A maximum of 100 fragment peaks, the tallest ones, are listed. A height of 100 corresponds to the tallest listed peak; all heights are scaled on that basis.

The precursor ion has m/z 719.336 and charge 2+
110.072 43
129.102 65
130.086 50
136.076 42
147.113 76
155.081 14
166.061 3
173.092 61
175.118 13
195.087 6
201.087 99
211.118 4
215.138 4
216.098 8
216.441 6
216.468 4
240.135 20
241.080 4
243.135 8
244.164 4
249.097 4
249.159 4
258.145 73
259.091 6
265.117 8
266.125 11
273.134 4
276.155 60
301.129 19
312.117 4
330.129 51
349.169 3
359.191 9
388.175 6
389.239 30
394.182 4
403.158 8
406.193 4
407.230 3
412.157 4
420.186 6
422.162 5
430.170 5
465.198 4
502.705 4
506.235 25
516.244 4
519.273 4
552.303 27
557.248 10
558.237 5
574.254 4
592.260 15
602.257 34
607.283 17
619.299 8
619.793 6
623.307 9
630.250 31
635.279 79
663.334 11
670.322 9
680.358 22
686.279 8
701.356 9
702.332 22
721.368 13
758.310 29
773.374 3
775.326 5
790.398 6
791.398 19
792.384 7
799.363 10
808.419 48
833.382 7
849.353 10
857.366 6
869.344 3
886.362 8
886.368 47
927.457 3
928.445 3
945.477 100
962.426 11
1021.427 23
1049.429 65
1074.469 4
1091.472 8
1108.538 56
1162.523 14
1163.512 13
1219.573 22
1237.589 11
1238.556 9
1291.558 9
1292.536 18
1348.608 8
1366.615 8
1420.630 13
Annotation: y1 at 147.113, y2 at 276.155, y3 at 389.239, y4 at 552.303, y5 at 680.358, y6 at 808.419, y7 at 945.477, y8 at 1108.538, y9 at 1237.589, y9^2 at 619.299, y10 at 1366.615, b2 at 201.087, b3 at 330.129, b5 at 630.250, b6 at 758.310, b7 at 886.368, b8 at 1049.429, b9 at 1162.523, b10 at 1291.558, y1-18 at 129.102, y1-17 at 130.086, y2-18 at 258.145, y5-17 at 663.334, y6-17 at 791.398, y7-17 at 928.445, y9-18 at 1219.573, y10-18 at 1348.608, b3-18 at 312.117, b7-17 at 869.344, a2 at 173.092, a5 at 602.257, internal LE-28 at 215.138, internal EE-18 at 241.080, internal LE at 243.135, internal EE at 259.091, internal HQ at 266.125, internal YH-28 at 273.134, internal YH at 301.129, internal HQQ at 394.182, internal QQY at 420.186, internal EYH at 430.170, internal YHQQ at 557.248, immonium H at 110.072, immonium Y at 136.076
Ranked matches:
#1 AEEYHQQYLEK (prob. 0.99)
Modified residues: none
Monoisotopic mass: 1436.6572 Da
Share of listed intensity explained: 71%
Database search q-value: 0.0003
Source protein: peptide-methionine (S)-S-oxide reductase (LOC100824310, A0A0Q3HWK4)
Location: 226-236
Taxon: Brachypodium distachyon
Precursor neutral mass: 1436.657 Da
Order taken from the database: none

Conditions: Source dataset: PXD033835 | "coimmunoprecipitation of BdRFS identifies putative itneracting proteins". The origin of the sample is Brachypodium distachyon. The sample: material: leaf; health: healthy; extract: co-immunoprecipitation eluate, in-gel trypsin digest. Protease for the digest: trypsin. Source instrument: Q Exactive HF. Fragments with a clear isotope pattern were recalculated as singly charged ions.